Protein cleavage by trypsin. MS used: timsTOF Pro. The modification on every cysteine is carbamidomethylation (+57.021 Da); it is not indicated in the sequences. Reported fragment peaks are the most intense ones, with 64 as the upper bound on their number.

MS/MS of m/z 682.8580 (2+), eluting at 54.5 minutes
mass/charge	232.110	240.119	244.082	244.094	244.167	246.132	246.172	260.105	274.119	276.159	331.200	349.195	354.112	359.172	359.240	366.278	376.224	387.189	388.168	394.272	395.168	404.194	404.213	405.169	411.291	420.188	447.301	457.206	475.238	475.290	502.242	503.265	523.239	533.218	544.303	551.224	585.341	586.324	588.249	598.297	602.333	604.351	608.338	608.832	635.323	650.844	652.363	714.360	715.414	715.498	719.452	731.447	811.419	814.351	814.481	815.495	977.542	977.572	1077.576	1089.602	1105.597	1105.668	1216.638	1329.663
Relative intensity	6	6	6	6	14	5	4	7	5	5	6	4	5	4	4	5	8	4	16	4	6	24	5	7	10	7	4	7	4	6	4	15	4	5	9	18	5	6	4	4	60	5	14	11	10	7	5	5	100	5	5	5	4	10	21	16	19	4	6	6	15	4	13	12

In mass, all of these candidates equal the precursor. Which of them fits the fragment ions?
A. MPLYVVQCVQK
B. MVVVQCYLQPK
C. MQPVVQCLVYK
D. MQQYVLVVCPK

The answer is D. Matched b and y ion counts: 0 for A, 1 for B, 2 for C and 11 for D.

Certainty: 99%
Peak assignments:
a2	232.11
y2	244.17
b2	260.11
internal VVC	359.17
internal YVL	376.22
b3	388.17
y3	404.19
internal VLVV	411.29
internal QQY	420.19
internal YVLV	475.29
y4	503.27
b4-H2O	533.22
b4	551.22
y5	602.33
y6	715.41
y7	814.48
y8	977.54
y9	1105.60
y10-NH3	1216.64